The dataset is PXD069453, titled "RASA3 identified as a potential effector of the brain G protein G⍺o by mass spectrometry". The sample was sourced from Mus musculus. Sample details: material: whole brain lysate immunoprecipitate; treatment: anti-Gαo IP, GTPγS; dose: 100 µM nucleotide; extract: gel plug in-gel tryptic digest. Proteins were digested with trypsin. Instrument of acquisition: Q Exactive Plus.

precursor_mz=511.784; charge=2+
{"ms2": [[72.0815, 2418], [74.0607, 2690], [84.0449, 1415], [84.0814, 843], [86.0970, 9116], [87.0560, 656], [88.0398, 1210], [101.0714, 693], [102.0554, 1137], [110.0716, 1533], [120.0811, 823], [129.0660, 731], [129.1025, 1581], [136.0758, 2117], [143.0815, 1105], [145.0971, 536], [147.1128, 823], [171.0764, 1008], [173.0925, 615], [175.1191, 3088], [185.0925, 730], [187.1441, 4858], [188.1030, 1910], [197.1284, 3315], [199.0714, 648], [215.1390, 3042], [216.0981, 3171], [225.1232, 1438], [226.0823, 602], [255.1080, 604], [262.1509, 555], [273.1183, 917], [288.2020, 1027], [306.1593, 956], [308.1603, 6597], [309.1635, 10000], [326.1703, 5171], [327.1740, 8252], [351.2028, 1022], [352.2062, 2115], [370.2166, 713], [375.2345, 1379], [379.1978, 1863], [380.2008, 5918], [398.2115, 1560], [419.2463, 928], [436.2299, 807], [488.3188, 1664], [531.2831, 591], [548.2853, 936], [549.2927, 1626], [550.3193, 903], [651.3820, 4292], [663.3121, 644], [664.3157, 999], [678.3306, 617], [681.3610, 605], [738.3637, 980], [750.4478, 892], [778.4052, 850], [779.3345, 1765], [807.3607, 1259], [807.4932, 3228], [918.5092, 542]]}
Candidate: NTGVYLISR, probability 0.99
Calculated monoisotopic mass: 1021.5556 Da
Backbone bonds with an ion: 7 of 8
Source protein: 2-hydroxyacylsphingosine 1-beta-galactosyltransferase (Ugt8, Q64676)
Fragment matches: {"86.0970": "L/I immonium", "651.3820": "y5", "216.0981": "b2", "175.1191": "y1", "74.0607": "T immonium", "72.0815": "V immonium", "136.0758": "Y immonium", "188.1030": "a2", "488.3188": "y4", "375.2345": "y3", "273.1183": "b3", "750.4478": "y6", "87.0560": "a1", "199.0714": "b2-NH3", "255.1080": "b3-H2O", "262.1509": "y2"}